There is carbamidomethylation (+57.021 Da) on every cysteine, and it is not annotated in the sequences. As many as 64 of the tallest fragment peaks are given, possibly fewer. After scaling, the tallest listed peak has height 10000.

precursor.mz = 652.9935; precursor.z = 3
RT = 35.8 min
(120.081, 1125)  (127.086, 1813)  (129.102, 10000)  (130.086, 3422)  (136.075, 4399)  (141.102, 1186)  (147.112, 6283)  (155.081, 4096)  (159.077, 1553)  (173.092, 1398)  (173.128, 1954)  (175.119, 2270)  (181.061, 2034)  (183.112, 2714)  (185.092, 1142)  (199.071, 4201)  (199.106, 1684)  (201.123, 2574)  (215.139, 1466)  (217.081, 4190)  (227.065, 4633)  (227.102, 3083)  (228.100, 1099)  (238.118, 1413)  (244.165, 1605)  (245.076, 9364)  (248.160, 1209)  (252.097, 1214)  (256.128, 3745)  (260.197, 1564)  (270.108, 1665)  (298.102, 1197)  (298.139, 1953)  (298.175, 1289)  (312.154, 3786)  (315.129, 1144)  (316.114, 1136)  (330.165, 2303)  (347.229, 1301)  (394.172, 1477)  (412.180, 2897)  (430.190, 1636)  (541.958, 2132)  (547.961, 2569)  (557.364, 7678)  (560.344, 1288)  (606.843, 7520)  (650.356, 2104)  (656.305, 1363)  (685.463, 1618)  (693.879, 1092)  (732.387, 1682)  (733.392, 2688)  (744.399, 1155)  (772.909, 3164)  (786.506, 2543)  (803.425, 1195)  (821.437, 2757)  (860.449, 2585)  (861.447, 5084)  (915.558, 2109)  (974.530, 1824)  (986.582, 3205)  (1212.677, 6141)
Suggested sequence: EDAPGTSSPEAETKPSLLK (confidence 99%)
Mods: none; Chemical formula: C83H137N21O33; Calculated monoisotopic mass: 1955.9688 Da; Precursor mass error: -5.2 ppm; Explained intensity: 67%; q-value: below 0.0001; Species: Mus musculus; Precursor neutral mass: 1955.959 Da; Order not shown by the fragments: E1-D2, P9-E10, P15-L17
Fragment matches: 127.09 [int PG-CO]; 129.10 [y1-H2O]; 130.09 [y1-NH3]; 147.11 [y1]; 155.08 [int PG]; 159.08 [int GT]; 173.13 [int SL-CO]; 183.11 [int SL-H2O]; 185.09 [int SP]; 199.11 [int PE-CO]; 201.12 [int SL]; 217.08 [a2]; 227.07 [b2-H2O]; 227.10 [int PE]; 238.12 [int PGT-H2O]; 245.08 [b2]; 256.13 [int PGT]; 260.20 [y2]; 298.10 [b3-H2O]; 298.14 [int PEA]; 298.18 [int PSL]; 316.11 [b3]; 430.19 [int PGTSS]; 547.96 [y16+++]; 557.36 [y5]; 606.84 [y11++]; 650.36 [y12++]; 685.46 [y6]; 693.88 [y13++]; 744.40 [y14++]; 772.91 [y15++]; 786.51 [y7]; 821.44 [y16++]; 915.56 [y8]; 986.58 [y9]; 1212.68 [y11]

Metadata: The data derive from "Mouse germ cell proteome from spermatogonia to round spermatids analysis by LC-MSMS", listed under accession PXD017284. Sample organism: Mus musculus. Conditions of this sample: material: male germ cells; fraction: fraction 1. Proteolysis was carried out with trypsin. Instrument and fragmentation method: Q Exactive HF, HCD.